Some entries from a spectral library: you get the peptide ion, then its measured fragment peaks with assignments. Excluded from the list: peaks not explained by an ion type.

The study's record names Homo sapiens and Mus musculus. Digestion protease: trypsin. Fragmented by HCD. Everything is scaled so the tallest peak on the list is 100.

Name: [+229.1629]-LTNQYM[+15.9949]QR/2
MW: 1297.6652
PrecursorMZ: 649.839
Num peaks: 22
136.075 10 Y immonium
158.092 5 y1-17
175.119 23 y1
230.170 46 cleaved tag
286.151 17 y2-17
303.176 4 y2
315.260 12 a1
343.254 17 b1
386.214 2 y3-64
444.302 8 b2
530.349 3 a3
549.278 3 y4-64
558.345 12 b3
617.840 100 p-64^2
658.408 7 a4
677.334 2 y5-64
686.402 24 b4
791.381 3 y6-64
821.468 24 a5
849.463 12 b5
892.424 14 y7-64
932.503 5 b6-64
Confidence: confident, 99%

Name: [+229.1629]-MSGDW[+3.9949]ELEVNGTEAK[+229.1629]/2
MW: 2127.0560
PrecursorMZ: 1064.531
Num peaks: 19
230.170 100 cleaved tag
333.214 17 a1
361.209 21 b1
376.275 44 y1
447.312 25 y2
448.241 12 b2
558.347 15 y3-18
576.350 9 y3
620.289 33 b4
677.401 8 y4
734.425 11 y5
810.364 19 b5
911.407 12 a6
939.404 30 b6
947.531 20 y7
1052.489 13 b7
1181.537 24 b8
1189.652 8 y9
1280.585 10 b9
Confidence: fairly confident, 90%

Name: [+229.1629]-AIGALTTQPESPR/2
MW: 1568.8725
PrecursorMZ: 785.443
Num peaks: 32
175.119 13 y1
227.103 8 int. PE
230.114 4 int. TQ
230.170 100 cleaved tag
242.150 5 int. IGA
255.145 24 y2-17
272.172 18 y2
273.212 35 a1
301.207 64 b1
314.134 11 int. PES
342.177 9 y3-17
359.205 27 y3
386.296 11 a2
414.291 20 b2
471.312 17 b3
514.358 7 a4
542.351 29 b4
568.272 12 y5-17
585.299 16 y5
655.434 27 b5
713.359 4 y6
738.468 6 b6-18
756.480 13 b6
814.409 6 y7
839.516 6 b7-18
857.533 7 b7
915.454 8 y8
967.572 5 b8-18
985.590 14 b8
1028.542 7 y9
1156.596 23 y11
1269.682 17 y12
Confidence: confident, 99%

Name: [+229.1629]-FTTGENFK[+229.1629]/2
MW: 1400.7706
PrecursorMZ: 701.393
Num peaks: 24
120.081 2 F immonium
187.071 1 int. GE
230.170 100 cleaved tag
301.112 2 int. GEN
349.244 18 a1
376.275 24 y1
377.238 24 b1
450.291 5 a2
478.286 13 b2
523.343 14 y2
551.338 3 a3
579.335 6 b3
620.361 2 y3-17
636.355 5 b4
637.385 15 y3
692.385 7 p-18^2
737.402 7 a5
765.396 14 b5
823.450 14 y5
879.438 12 b6
906.481 1 y6-18
924.494 10 y6
1008.524 2 y7-17
1025.543 14 y7
Confidence: confident, 99%